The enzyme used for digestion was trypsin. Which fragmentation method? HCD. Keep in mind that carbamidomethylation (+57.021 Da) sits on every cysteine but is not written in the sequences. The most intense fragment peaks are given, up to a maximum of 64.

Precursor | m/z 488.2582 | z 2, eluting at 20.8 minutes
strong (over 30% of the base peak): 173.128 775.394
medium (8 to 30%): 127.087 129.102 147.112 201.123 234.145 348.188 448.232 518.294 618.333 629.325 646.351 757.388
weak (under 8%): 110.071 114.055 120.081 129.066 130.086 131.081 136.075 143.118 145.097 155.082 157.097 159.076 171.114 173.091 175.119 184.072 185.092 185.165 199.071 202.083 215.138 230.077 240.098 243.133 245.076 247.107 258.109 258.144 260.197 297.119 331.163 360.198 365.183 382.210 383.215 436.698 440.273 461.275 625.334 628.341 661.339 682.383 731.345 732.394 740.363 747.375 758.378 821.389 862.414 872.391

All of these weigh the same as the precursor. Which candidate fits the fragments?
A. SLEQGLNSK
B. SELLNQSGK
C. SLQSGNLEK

Answer: A
Ion matches (b and y): 9 for A, 2 for B and 3 for C.

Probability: 0.99
Annotation:
129.10 → y1-H2O
130.09 → y1-NH3
143.12 → GL-CO internal
147.11 → y1
171.11 → GL internal
173.13 → a2
184.07 → NS-H2O internal
201.12 → b2
202.08 → NS internal
215.14 → LE-CO internal
234.15 → y2
240.10 → EQ-H2O internal
243.13 → LE internal
258.11 → EQ internal
331.16 → y3-NH3
348.19 → y3
461.28 → y4
518.29 → y5
628.34 → b6
629.33 → y6-NH3
646.35 → y6
757.39 → y7-H2O
758.38 → y7-NH3
775.39 → y7